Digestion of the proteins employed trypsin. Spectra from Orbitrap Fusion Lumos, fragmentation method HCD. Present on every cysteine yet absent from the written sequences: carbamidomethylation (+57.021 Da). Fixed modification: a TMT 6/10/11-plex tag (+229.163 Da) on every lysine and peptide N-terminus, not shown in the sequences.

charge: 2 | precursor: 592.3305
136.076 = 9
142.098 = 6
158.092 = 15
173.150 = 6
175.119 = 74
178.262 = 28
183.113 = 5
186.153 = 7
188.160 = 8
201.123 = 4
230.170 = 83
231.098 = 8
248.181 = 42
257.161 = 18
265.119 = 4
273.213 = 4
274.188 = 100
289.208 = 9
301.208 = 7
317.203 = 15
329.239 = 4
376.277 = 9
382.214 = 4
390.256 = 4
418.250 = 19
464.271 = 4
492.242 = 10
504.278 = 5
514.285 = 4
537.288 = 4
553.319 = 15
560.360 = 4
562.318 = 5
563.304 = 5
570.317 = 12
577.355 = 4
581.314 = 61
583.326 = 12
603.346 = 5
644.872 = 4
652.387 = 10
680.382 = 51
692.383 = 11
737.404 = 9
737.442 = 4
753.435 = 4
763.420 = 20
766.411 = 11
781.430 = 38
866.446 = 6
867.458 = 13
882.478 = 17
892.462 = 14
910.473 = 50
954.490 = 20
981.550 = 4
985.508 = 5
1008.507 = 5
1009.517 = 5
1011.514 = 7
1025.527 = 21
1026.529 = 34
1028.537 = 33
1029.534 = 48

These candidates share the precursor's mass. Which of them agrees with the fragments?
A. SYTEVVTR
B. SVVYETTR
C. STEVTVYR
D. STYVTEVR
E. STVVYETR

D = STYVTEVR. Matched b and y ions by option: 5 for A, 3 for B, 5 for C, 12 for D and 5 for E.

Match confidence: secure
Peak annotations:
- 274.188: y2
- 230.170: cleaved tag
- 175.119: y1
- 581.314: b3
- 680.382: b4
- 910.473: b6
- 781.430: b5
- 763.420: b5-H2O
- 418.250: b2
- 257.161: y2-NH3
- 882.478: a6
- 158.092: y1-NH3
- 553.319: a3
- 317.203: b1
- 892.462: b6-H2O
- 867.458: y7
- 583.326: precursor-H2O++
- 766.411: y6
- 652.387: a4
- 289.208: a1
- 136.076: imm(Y)
- 231.098: TE internal
- 563.304: b3-H2O
- 603.346: y5
- 504.278: y4
- 183.113: VT-H2O internal
- 390.256: a2
- 753.435: a5
- 265.119: TY internal
- 201.123: VT internal